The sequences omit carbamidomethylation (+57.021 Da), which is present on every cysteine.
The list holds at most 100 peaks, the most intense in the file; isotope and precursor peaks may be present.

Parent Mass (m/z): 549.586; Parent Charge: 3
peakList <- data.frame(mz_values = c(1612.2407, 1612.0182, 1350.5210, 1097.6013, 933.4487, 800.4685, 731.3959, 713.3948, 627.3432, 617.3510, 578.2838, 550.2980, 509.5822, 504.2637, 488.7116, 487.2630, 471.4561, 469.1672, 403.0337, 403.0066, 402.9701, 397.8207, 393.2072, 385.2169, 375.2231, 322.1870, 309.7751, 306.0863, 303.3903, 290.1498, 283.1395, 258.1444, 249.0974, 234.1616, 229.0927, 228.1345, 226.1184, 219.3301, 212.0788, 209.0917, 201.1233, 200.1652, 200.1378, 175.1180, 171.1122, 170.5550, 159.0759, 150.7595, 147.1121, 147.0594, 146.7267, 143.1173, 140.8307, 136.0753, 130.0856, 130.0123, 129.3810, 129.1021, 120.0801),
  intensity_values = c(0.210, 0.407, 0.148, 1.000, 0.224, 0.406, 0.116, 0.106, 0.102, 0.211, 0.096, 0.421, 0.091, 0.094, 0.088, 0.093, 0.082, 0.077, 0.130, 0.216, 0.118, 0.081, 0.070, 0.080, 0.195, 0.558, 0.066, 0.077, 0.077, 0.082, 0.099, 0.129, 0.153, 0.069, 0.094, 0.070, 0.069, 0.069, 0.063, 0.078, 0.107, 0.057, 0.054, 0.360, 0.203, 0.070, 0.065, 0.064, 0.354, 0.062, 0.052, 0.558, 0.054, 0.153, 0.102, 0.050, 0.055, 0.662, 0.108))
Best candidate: AVNNEGESDNLEVEK
How sure: 99%
Cleavages seen: 7 of 14
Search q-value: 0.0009
Neutral mass: 1645.736 Da
Residues the ladder does not order: A1-V2, N3-E7, S8-D9, V13-E14
Assigned peaks:
  129.1021 y1-H2O
  130.0856 y1-NH3
  143.1173 a2
  147.1121 y1
  171.1122 b2
  258.1444 y2-H2O
  375.2231 y3
  504.2637 y4
  617.3510 y5
  731.3959 y6
  933.4487 y8

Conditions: Taxon: Schistosoma mansoni. Conditions of this sample: material: esophageal fragment of adult worm; time: adult, 45 days after mouse infection. Protease: trypsin. The instrument used was Q Exactive HF.